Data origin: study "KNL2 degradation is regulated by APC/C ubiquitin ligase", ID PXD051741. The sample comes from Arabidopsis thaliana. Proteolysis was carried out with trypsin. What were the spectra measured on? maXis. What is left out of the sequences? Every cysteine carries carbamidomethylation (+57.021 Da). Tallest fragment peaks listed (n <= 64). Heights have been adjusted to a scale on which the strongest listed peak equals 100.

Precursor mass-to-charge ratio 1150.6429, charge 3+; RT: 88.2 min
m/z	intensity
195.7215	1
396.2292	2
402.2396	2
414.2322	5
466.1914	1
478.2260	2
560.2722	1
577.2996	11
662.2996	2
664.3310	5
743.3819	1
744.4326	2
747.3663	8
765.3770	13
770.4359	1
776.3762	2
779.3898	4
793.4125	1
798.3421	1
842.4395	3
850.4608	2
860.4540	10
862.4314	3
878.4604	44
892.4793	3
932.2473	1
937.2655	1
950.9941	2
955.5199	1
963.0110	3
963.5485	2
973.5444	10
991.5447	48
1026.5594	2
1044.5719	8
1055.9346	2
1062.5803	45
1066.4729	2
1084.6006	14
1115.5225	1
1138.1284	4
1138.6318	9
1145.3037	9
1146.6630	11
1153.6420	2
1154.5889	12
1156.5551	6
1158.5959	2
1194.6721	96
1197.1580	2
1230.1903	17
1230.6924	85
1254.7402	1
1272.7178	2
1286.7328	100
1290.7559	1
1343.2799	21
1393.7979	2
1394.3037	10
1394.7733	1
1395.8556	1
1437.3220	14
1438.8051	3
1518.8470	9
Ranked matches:
#1 VVSQYSTLLAPLAVDAVLSVIDPEKPEIVDLR	0.90
Mods: none | Elemental formula: C157H261N37O49 | Calculated mass: 3448.9069 Da | Precursor mass error: -0.0 ppm | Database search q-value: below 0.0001 | Neutral mass: 3448.907 Da | Residues the ladder does not order: S3-Q4, P11-L12, A13-R32
Explained peaks: 414.2322: b(4); 466.1914: int SQYS; 478.2260: int VSQY; 560.2722: b(5)-NH3; 577.2996: b(5); 664.3310: b(6); 747.3663: b(7)-H2O; 765.3770: b(7); 850.4608: a(8); 860.4540: b(8)-H2O; 878.4604: b(8); 963.5485: a(9); 991.5447: b(9); 1044.5719: b(10)-H2O; 1062.5803: b(10); 1084.6006: y(30)+++; 1194.6721: y(22)++; 1230.1903: y(23)++; 1272.7178: b(12); 1286.7328: y(24)++; 1343.2799: y(25)++; 1393.7979: y(26)++; 1437.3220: y(27)++; 1518.8470: y(28)++